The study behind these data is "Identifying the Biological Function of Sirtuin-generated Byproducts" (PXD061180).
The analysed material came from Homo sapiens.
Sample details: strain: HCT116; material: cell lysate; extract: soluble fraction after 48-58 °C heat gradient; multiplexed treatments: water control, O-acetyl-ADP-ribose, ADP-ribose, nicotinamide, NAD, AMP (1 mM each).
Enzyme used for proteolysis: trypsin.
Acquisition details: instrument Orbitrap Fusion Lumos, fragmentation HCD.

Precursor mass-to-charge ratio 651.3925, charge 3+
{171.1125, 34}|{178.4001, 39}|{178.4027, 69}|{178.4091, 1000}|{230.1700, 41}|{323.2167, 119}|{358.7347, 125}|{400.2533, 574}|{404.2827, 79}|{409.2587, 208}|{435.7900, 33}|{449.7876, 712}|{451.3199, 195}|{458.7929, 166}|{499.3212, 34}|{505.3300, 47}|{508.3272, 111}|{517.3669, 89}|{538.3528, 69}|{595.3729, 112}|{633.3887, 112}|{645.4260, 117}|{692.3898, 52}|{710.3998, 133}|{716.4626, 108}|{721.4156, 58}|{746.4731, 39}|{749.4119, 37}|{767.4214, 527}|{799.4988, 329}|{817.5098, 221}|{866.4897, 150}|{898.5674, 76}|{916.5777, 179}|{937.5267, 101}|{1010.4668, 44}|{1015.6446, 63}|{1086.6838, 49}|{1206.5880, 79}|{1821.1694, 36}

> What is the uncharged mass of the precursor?
(m/z − 1.00728) × 3 = 1951.156 Da.

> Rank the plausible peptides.
(tmtpro)-VLQATVVAVGS(fo)GSK(tmtpro) [0.90]

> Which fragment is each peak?
451.3199 is y1 | 538.3528 is y2 | 595.3729 is y3 | 710.3998 is y4 | 767.4214 is y5 | 866.4897 is y6 | 937.5267 is y7 | 404.2827 is b1 | 517.3669 is b2 | 645.4260 is b3 | 716.4626 is b4 | 817.5098 is b5 | 916.5777 is b6 | 1015.6446 is b7 | 1086.6838 is b8 | 692.3898 is y4-H2O | 749.4119 is y5-H2O | 799.4988 is b5-H2O | 898.5674 is b6-H2O | 171.1125 is int(VA)

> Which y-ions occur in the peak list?
y1, y2, y3, y4, y5, y6 and y7.

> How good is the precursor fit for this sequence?
Calculation gives m/z 651.3939, hence an error of -2.2 ppm.